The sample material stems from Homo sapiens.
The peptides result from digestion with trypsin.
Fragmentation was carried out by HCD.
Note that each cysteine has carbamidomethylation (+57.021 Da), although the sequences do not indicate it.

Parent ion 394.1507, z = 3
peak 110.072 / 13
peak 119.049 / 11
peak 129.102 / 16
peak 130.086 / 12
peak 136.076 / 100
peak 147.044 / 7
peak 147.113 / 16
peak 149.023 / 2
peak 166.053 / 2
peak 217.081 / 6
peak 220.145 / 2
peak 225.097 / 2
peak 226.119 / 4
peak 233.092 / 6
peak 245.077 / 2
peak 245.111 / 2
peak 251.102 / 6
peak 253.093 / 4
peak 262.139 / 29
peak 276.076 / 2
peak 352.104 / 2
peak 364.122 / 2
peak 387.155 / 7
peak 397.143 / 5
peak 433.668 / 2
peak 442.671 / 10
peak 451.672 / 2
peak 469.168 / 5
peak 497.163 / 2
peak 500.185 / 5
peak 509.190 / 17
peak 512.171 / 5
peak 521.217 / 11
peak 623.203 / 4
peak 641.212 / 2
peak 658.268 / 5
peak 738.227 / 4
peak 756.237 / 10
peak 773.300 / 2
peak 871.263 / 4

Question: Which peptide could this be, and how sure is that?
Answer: YDEDHSGDDK [very high, 99%]

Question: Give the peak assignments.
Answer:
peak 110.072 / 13 H immonium
peak 119.049 / 11 ?
peak 129.102 / 16 y1-H2O
peak 130.086 / 12 y1-NH3
peak 136.076 / 100 Y immonium
peak 147.044 / 7 ?
peak 147.113 / 16 y1
peak 149.023 / 2 ?
peak 166.053 / 2 ?
peak 217.081 / 6 int. DE-CO
peak 220.145 / 2 ?
peak 225.097 / 2 int. HS
peak 226.119 / 4 ?
peak 233.092 / 6 ?
peak 245.077 / 2 int. DE
peak 245.111 / 2 y2-NH3
peak 251.102 / 6 a2
peak 253.093 / 4 int. DH
peak 262.139 / 29 y2
peak 276.076 / 2 ?
peak 352.104 / 2 ?
peak 364.122 / 2 ?
peak 387.155 / 7 y7^2
peak 397.143 / 5 int. DHSG
peak 433.668 / 2 ?
peak 442.671 / 10 y8-H2O^2
peak 451.672 / 2 y8^2
peak 469.168 / 5 int. EDHS
peak 497.163 / 2 int. DEDH
peak 500.185 / 5 y9-H2O^2
peak 509.190 / 17 y9^2
peak 512.171 / 5 ?
peak 521.217 / 11 y5
peak 623.203 / 4 ?
peak 641.212 / 2 ?
peak 658.268 / 5 y6
peak 738.227 / 4 ?
peak 756.237 / 10 ?
peak 773.300 / 2 y7
peak 871.263 / 4 ?